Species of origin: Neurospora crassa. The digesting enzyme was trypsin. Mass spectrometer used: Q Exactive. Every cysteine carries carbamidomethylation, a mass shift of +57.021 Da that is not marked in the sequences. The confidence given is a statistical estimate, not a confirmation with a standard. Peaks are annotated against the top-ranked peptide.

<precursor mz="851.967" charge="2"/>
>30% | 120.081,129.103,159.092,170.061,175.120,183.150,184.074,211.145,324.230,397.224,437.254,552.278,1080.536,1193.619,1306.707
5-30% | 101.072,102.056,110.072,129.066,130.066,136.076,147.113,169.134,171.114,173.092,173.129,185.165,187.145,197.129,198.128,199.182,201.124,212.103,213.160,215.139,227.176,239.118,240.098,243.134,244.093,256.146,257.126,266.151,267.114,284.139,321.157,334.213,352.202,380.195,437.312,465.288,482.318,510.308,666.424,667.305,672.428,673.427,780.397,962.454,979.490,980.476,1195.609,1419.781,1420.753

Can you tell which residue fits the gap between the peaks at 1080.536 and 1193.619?
The gap comes to 113.083. The residue that fits is leucine or isoleucine (L/I), residue mass 113.084.

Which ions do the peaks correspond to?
{"175.12": "y1 +R", "437.25": "y3 +VY", "552.28": "y4 +D", "667.31": "y5 +D", "780.40": "y6 +I", "979.49": "y8 +QA", "1080.54": "y9 +T", "1193.62": "y10 +I", "1306.71": "y11 +I", "1419.78": "y12 +I", "284.14": "b2 +WP", "397.22": "b3 +I", "510.31": "b4 +I", "321.16": "y2-NH3", "962.45": "y8-NH3", "256.15": "a2", "324.23": "internal-PII", "437.31": "internal-PIII", "666.42": "internal-PIIITQ", "101.07": "immonium Q", "136.08": "immonium Y", "159.09": "immonium W"}

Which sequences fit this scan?
1) WPIIITQAIDDVYR (prob. 90%)